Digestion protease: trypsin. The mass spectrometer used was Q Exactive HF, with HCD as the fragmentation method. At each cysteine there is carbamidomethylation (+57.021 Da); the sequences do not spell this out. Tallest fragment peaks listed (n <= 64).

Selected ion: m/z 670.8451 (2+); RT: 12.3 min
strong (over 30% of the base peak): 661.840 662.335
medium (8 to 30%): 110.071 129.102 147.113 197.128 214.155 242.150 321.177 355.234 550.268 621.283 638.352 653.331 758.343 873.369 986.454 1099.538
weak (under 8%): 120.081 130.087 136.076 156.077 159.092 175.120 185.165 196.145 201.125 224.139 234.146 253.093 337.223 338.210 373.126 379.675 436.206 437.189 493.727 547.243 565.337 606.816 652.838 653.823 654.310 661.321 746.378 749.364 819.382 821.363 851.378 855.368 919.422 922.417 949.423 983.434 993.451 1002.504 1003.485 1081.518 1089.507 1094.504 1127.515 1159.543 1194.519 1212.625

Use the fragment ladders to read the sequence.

The precursor m/z of 670.8451 at charge 2+ translates to a neutral mass of 1339.676 Da.

The y ions, taken from the C-terminus, build up from water plus a proton (19.018):
y1 147.113: +128.095 = K
y2 234.146: +87.033 = S
y3 321.177: +87.031 = S
y4 436.206: +115.029 = D
y6 621.283: +185.077 = a gap that could be A + N, or G + Q
y7 758.343: +137.060 = H
y8 873.369: +115.026 = D
y9 986.454: +113.085 = L/I
y10 1099.538: +113.084 = L/I
y11 1212.625: +113.087 = L/I
From the end of the y ladder to the whole peptide (MH+): 128.06 = Q

b ladder from the N-terminus, baseline proton = 1.007:
b2 242.150: +241.143 = a gap that could be L/I + Q
b3 355.234: +113.084 = L/I

From these steps alone: QLLLDH<185.077>DSSK. L = Leu or Ile.

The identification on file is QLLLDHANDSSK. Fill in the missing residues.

Gap 185.077 -> AN (185.080)
Total: 1339.673 Da calculated, 1339.676 Da from the precursor.

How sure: 99%
Peak annotations: 662.335 -> p-NH3²⁺ | 661.840 -> p-H2O²⁺ | 1099.538 -> y10 | 986.454 -> y9 | 214.155 -> a2 | 873.369 -> y8 | 758.343 -> y7 | 129.102 -> y1-H2O | 242.150 -> b2 | 550.268 -> y10²⁺ | 147.113 -> y1 | 321.177 -> y3 | 621.283 -> y6 | 355.234 -> b3 | 110.071 -> imm(H) | 130.087 -> y1-NH3 | 1003.485 -> b9-NH3 | 437.189 -> y8²⁺ | 224.139 -> b2-H2O | 234.146 -> y2 | 606.816 -> y11²⁺ | 493.727 -> y9²⁺ | 337.223 -> b3-H2O | 338.210 -> b3-NH3 | 565.337 -> b5-H2O | 253.093 -> internal DH | 379.675 -> y7²⁺ | 1002.504 -> b9-H2O | 436.206 -> y4 | 1212.625 -> y11 | 1081.518 -> y10-H2O